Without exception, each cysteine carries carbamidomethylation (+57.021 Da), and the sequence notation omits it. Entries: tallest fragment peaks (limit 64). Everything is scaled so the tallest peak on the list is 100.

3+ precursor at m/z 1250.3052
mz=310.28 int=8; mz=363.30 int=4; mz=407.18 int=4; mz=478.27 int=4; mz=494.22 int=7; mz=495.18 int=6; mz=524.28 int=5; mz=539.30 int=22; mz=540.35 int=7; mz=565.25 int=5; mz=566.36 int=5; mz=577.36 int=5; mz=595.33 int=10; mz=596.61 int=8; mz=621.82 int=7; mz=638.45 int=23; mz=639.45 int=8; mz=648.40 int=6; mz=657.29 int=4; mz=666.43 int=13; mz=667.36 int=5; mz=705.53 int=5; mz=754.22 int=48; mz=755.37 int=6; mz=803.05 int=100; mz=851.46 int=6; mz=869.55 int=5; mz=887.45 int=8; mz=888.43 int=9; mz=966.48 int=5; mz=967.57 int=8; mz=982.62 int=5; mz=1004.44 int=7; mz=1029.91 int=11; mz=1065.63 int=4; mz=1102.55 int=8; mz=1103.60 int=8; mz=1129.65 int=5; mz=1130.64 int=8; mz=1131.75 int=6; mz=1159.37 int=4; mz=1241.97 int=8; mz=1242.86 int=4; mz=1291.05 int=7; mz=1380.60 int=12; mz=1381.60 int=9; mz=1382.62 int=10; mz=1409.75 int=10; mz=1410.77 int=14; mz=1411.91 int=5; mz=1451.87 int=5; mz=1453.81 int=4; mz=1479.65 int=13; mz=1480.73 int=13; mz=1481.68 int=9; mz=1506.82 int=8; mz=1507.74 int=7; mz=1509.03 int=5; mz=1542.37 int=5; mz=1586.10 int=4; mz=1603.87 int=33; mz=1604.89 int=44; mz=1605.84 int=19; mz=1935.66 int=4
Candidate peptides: unassigned
Precursor neutral mass: 3747.894 Da

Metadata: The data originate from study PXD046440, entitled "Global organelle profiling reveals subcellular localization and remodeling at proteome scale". Species listed for the study: Homo sapiens and Human coronavirus OC43. Sample details: strain: HEK293; material: cells. The proteins had been digested by trypsin. Measured on Orbitrap Fusion Lumos (HCD). The fragment scans are low resolution (about ±0.5 m/z).